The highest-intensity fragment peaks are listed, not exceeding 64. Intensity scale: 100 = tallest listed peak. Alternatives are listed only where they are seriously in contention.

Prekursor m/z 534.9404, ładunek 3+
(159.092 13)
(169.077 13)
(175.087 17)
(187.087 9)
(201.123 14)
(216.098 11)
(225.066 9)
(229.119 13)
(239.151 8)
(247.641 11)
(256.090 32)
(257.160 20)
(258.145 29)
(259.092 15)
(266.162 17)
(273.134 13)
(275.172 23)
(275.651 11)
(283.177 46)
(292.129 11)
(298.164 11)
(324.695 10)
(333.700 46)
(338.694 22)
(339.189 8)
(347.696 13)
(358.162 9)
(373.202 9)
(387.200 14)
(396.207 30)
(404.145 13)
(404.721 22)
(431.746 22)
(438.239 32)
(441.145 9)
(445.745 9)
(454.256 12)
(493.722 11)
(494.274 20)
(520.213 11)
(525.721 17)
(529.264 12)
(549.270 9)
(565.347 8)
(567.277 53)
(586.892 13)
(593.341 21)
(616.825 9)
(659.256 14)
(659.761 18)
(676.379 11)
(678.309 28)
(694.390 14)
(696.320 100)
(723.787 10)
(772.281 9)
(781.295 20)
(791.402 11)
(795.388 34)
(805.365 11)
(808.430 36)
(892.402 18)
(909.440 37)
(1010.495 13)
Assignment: HKLDVTNVEEYQK (99%)
Chemical formula: C70H111N19O24
Monoisotopic mass: 1601.8049 Da
Share of listed intensity explained: 62%
Bond coverage: 9 of 12
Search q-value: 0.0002
From protein: T-complex protein 1 subunit epsilon (RvY_05096-1, A0A1D1UTY5)
Protein positions: 264-276
Residues whose order the peaks leave open: H1-K2, L3-D4, Q12-K13
Interpreted peaks:
201.123,internal VT
216.098,internal TN
229.119,internal LD
247.641,b4^2
257.160,y2-H2O
258.145,y2-NH3
259.092,internal EE
266.162,b2
275.172,y2
292.129,internal YQ
338.694,b6-H2O^2
339.189,b6-NH3^2
347.696,b6^2
358.162,internal VEE
396.207,b7-NH3^2
404.721,b7^2
438.239,y3
445.745,b8-NH3^2
454.256,b8^2
494.274,b4
529.264,prec-NH3^3
549.270,y4-H2O
565.347,a5
567.277,y4
593.341,b5
676.379,b6-H2O
678.309,y5-H2O
694.390,b6
696.320,y5
791.402,b7-NH3
795.388,y6
808.430,b7
892.402,y7-NH3
909.440,y7
1010.495,y8

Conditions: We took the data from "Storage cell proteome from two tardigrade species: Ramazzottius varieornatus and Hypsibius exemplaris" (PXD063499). The study's record names Ramazzottius varieornatus and Hypsibius exemplaris. Two tardigrade species with different desiccation tolerance were compared by proteomics of their isolated storage cells, aiming to identify protein differences that could explain the tolerance disparity. Storage cells were isolated from starved adult animals of each species. Sample details: material: storage cells; treatment: starved 48 h. Digestion: trypsin. Spectra from Orbitrap Exploris 480, fragmentation method HCD.